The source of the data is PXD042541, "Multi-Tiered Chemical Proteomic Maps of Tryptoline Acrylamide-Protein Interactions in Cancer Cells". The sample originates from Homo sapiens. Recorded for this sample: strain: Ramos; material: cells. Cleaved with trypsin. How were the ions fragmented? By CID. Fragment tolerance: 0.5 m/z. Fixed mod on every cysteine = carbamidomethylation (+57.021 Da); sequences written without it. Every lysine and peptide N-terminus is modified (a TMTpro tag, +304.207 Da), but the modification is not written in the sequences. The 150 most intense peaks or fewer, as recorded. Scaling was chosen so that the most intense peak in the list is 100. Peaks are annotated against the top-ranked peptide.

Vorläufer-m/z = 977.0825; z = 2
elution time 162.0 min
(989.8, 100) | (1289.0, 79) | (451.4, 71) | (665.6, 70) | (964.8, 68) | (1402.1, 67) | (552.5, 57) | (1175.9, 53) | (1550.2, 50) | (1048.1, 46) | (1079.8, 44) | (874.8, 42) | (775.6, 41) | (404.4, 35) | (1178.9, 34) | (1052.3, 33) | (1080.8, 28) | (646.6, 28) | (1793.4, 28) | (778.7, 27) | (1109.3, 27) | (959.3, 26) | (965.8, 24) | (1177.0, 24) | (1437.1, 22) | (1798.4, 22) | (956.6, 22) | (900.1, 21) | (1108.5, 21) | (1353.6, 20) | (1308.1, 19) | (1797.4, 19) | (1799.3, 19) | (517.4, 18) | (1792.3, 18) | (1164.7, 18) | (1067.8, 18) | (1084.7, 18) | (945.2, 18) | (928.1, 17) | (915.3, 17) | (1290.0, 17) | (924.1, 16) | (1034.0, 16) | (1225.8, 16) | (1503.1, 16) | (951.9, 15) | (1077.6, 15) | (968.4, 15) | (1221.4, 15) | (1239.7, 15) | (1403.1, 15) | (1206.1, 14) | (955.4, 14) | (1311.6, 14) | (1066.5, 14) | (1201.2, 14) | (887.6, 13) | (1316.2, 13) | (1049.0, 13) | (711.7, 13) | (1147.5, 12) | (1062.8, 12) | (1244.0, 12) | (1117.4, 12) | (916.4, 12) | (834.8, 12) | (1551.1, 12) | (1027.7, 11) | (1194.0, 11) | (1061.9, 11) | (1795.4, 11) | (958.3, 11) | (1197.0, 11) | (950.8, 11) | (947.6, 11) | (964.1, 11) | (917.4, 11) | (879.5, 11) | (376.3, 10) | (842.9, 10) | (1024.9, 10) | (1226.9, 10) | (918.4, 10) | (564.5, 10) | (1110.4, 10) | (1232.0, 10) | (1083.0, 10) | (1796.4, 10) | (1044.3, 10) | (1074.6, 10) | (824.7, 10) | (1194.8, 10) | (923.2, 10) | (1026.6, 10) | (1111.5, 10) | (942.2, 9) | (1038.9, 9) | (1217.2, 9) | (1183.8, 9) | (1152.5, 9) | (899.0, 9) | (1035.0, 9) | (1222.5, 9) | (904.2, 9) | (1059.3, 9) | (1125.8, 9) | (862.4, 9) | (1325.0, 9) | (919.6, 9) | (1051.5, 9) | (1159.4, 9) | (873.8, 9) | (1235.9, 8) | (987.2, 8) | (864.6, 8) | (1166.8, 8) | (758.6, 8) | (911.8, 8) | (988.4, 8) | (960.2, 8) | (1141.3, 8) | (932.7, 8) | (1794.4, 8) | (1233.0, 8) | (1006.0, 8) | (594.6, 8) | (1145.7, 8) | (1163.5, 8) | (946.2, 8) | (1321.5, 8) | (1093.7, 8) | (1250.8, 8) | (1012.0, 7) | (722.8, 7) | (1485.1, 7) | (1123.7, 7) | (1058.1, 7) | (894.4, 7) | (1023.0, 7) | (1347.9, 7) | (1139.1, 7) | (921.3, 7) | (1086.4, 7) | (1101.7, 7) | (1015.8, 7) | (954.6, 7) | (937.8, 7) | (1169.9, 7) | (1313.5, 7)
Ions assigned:
451.4 → y1 +K
552.5 → y2 +T
665.6 → y3 +I
778.7 → y4 +L
964.8 → y5 +W
1079.8 → y6 +D
1178.9 → y7 +V
1308.1 → y8 +E
1437.1 → y9 +E
1550.2 → y10 +L
404.4 → b1 +V
517.4 → b2 +L
646.6 → b3 +E
775.6 → b4 +E
874.8 → b5 +V
989.8 → b6 +D
1175.9 → b7 +W
1289.0 → b8 +L
1402.1 → b9 +I
1503.1 → b10 +T
1485.1 → b10-H2O
968.4 → prec-H2O 2+
965.8 → y5 M+1
1080.8 → y6 M+1
1177.0 → b7 M+1
1290.0 → b8 M+1
1403.1 → b9 M+1
1551.1 → y10 M+1
Best match: VLEEVDWLITK (high, 99%)
PTMs: only the fixed ones
Chemical formula: C79[13C]14H151N15[15N]4O25
Calculated monoisotopic mass: 1952.1480 Da
Bonds covered: 10 of 10
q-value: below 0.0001
From protein: Fanconi anemia group I protein (FANCI, Q9NVI1)
Residues: 1095-1105
Observed mass: 1952.150 Da
Stretches of unproven order: none